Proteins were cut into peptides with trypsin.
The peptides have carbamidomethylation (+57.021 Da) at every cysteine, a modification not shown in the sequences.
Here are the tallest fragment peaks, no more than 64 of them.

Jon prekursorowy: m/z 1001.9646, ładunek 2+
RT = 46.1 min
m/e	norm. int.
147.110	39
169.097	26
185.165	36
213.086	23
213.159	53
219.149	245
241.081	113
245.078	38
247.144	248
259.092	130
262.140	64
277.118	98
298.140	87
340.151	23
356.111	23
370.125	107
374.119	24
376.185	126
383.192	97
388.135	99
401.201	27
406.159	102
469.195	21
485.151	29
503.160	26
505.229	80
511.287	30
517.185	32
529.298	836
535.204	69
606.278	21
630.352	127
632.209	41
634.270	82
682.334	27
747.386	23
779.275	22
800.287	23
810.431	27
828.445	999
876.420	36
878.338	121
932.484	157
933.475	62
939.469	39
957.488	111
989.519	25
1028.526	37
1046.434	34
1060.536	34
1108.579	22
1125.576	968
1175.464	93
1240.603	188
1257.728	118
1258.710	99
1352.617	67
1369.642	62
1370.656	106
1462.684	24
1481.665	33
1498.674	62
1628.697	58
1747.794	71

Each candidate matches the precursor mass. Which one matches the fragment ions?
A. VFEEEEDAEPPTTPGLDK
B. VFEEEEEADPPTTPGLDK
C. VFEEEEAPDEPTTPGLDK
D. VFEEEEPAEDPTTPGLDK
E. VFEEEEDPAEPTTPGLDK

Answer: E
Matched b and y fragment ions: 15 for A, 13 for B, 15 for C, 13 for D and 18 for E.

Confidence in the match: confident, 99%
Marked peaks: int. PA at 169.097, int. DP at 213.086, a2 at 219.149, int. EE-H2O at 241.081, int. ED at 245.078, b2 at 247.144, int. EE at 259.092, y2 at 262.140, int. FE at 277.118, int. PAE at 298.140, int. EED-H2O at 356.111, int. EEE-H2O at 370.125, int. EED at 374.119, b3 at 376.185, int. PGLD at 383.192, int. EEE at 388.135, int. FEE at 406.159, int. EEED at 503.160, b4 at 505.229, y5-H2O at 511.287, y5 at 529.298, int. FEEE at 535.204, a5 at 606.278, y6 at 630.352, b5 at 634.270, y8-H2O at 810.431, y8 at 828.445, b7 at 878.338, y9-H2O at 939.469, y9 at 957.488, y10 at 1028.526, b9 at 1046.434, y11 at 1125.576, b10 at 1175.464, y12 at 1240.603, y13-NH3 at 1352.617, y13 at 1369.642, y14-NH3 at 1481.665, y14 at 1498.674, b15 at 1628.697